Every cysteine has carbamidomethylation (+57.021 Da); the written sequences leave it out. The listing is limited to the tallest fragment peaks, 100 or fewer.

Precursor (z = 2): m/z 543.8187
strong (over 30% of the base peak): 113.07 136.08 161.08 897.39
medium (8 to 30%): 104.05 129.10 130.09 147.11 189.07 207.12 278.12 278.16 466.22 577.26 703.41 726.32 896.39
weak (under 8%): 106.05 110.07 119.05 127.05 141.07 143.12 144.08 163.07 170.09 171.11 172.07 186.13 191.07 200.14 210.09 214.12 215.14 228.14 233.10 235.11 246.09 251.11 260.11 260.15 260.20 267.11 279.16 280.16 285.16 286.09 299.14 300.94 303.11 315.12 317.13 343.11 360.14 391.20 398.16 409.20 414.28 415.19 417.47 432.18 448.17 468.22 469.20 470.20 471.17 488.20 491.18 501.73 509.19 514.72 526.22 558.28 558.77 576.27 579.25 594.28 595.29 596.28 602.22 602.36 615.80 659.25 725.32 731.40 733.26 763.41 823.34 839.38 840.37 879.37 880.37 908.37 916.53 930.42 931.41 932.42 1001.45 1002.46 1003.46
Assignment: GINVTSTPGIK [probable, 90%]
Elemental formula: C47H83N13O16
Theoretical neutral mass: 1085.6081 Da
Error: +13.6 ppm
Intensity explained: 12%
Precursor neutral mass: 1085.623 Da
Fragment ions:
  147.11 y1
  260.20 y2
  414.28 y4
  602.36 y6
  703.41 y7
  916.53 y9
  171.11 b2
  285.16 b3
  129.10 y1-18
  130.09 y1-17
  143.12 a2
Probable co-eluting peptide: GMGNMQGMMK (2+), giving b2 189.07, b3 246.09, y2 278.16, b4 360.14, y3 409.20, y4 466.22, b5 491.18, y5 594.28, y6 725.32, y8 896.39

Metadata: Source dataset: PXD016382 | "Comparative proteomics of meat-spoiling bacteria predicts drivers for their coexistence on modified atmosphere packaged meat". The sample: material: bacterial cells; medium: meat simulation medium; time: exponential growth phase. Enzymatic digestion was performed using trypsin. The peptide ions were fragmented by HCD; the mass spectrometer was Q Exactive HF-X.